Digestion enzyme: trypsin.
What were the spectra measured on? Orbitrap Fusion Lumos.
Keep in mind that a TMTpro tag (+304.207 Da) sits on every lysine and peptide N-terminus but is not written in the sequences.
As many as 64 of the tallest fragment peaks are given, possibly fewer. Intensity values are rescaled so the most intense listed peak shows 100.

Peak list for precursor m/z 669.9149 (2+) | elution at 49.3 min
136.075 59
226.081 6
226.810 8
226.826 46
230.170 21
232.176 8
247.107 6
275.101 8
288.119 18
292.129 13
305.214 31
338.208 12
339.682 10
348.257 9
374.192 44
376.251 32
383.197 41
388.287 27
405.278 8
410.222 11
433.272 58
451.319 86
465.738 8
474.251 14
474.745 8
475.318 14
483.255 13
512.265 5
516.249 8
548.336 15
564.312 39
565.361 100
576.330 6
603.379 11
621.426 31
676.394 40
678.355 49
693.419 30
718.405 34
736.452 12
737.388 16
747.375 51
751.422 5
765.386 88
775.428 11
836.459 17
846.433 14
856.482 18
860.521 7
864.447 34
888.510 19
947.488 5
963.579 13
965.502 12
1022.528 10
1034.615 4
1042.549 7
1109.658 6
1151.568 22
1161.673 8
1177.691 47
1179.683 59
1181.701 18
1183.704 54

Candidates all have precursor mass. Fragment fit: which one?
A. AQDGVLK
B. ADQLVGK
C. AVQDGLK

C. Ion matches (b and y): 5 for A, 4 for B and 10 for C.

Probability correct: 98%
Assigned peaks: 451.32 is y1 +K; 621.43 is y3 +GL; 736.45 is y4 +D; 963.58 is y6 +VQ; 376.25 is b1 +A; 475.32 is b2 +V; 603.38 is b3 +Q; 718.41 is b4 +D; 775.43 is b5 +G; 888.51 is b6 +L; 348.26 is a1; 860.52 is a6; 305.21 is cleaved tag
Another precursor seems to contribute: QMNSVTGEYQNK (3+, m/z 669.69): 564.31 is b2; 565.36 is y2; 678.36 is b3; 693.42 is y3; 765.39 is b4; 856.48 is y4; 965.50 is b6; 1022.53 is b7; 1042.55 is y6; 1151.57 is b8